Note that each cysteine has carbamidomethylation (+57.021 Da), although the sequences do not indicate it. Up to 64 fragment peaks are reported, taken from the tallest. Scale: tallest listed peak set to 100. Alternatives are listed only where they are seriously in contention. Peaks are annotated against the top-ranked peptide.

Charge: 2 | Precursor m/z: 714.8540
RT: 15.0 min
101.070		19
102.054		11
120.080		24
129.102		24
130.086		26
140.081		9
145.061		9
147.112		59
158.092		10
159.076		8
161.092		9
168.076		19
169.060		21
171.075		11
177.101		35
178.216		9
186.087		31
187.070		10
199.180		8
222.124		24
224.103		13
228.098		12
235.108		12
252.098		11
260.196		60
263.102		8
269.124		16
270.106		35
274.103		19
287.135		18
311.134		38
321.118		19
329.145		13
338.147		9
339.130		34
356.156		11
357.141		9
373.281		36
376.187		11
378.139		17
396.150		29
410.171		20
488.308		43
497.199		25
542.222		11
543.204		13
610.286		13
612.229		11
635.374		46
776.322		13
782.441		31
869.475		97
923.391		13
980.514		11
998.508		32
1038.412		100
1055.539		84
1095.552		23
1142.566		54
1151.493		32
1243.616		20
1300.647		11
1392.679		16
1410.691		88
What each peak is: {"101.070": "a1", "102.054": "immonium E", "120.080": "immonium F", "129.102": "y1-H2O", "130.086": "y1-NH3", "145.061": "int SG", "147.112": "y1", "158.092": "a2", "159.076": "int GT", "168.076": "b2-H2O", "169.060": "b2-NH3", "186.087": "b2", "187.070": "int GE", "235.108": "int SF", "260.196": "y2", "263.102": "int FD", "269.124": "b3-H2O", "270.106": "b3-NH3", "274.103": "int SGE", "287.135": "b3", "356.156": "b4-H2O", "357.141": "b4-NH3", "373.281": "y3", "376.187": "int FDL", "410.171": "int FFD", "488.308": "y4", "497.199": "int SFFD", "542.222": "b6-H2O", "543.204": "b6-NH3", "635.374": "y5", "776.322": "b8-H2O", "782.441": "y6", "869.475": "y7", "923.391": "b9-H2O", "980.514": "y8-H2O", "998.508": "y8", "1038.412": "b10-H2O", "1055.539": "y9", "1142.566": "y10", "1151.493": "b11-H2O", "1243.616": "y11", "1300.647": "y12"}
Match: QGTSGESFFDLLK
Match confidence: 0.99
PTMs: none
Chemical formula: C64H97N15O22
Precursor error: +0.1 ppm
Intensity explained: 72%
Bond coverage: 12 of 12

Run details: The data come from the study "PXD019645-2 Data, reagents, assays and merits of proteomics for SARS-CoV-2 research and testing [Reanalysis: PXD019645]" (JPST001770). The study provides deep-scale proteomes of cell lines used in SARS-CoV-2 research (Calu-3, Caco-2, ACE2-transfected A549 and Vero E6) and follows proteome changes in Vero E6 cells on viral infection. It also builds spectral libraries for DIA and PRM assays of SARS-CoV-2 proteins. enzyme=trypsin. Instrument for these spectra: Orbitrap Fusion Lumos.